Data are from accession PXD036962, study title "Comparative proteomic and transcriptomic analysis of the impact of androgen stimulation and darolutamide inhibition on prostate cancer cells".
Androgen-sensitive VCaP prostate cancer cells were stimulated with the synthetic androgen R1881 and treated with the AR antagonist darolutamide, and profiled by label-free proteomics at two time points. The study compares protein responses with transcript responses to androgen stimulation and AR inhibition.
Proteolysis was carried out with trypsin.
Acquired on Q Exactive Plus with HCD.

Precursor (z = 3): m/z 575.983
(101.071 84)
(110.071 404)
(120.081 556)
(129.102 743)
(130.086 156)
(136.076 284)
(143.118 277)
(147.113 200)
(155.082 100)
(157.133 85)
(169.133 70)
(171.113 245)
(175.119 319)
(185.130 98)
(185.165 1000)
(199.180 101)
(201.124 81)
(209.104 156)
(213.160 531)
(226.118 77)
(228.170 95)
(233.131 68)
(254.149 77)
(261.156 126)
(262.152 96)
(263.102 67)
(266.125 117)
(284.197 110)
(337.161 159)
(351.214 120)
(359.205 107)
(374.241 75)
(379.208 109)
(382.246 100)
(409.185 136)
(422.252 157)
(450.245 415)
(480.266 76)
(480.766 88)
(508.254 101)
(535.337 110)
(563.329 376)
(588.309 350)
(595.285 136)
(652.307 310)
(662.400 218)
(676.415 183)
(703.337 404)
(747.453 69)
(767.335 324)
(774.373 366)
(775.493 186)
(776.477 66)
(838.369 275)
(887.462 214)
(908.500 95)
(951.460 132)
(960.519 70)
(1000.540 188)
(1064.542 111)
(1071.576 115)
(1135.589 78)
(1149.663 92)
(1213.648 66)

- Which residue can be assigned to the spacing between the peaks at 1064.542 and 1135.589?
  Taking the difference yields 71.047, in agreement with alanine (A), residue mass 71.037.

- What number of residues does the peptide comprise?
  Length: 17 residues.

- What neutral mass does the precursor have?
  That works out to 1724.927 Da: (m/z − 1.00728) × 3.

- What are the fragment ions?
    175.119 y1 +R
  262.152 y2 +S
  409.185 y3 +M(ox)
  508.254 y4 +V
  595.285 y5 +S
  652.307 y6 +G
  767.335 y7 +N(deam)
  838.369 y8 +A
  951.460 y9 +L
  1064.542 y10 +L
  1135.589 y11 +A
  213.160 b2 +VL
  662.400 b7
  775.493 b8 +L
  588.309 y6-CH4SO
  703.337 y7-CH4SO
  774.373 y8-CH4SO
  887.462 y9-CH4SO
  1000.540 y10-CH4SO
  1071.576 y11-CH4SO
  185.165 a2
  266.125 GAH internal
  284.197 LLG internal
  337.161 GAHA internal
  379.208 LGAH internal
  110.071 Imm-H

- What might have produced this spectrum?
  1) VLLGAHALLAN(deam)GSVM(ox)SR [99%]

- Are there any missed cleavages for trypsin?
  None present.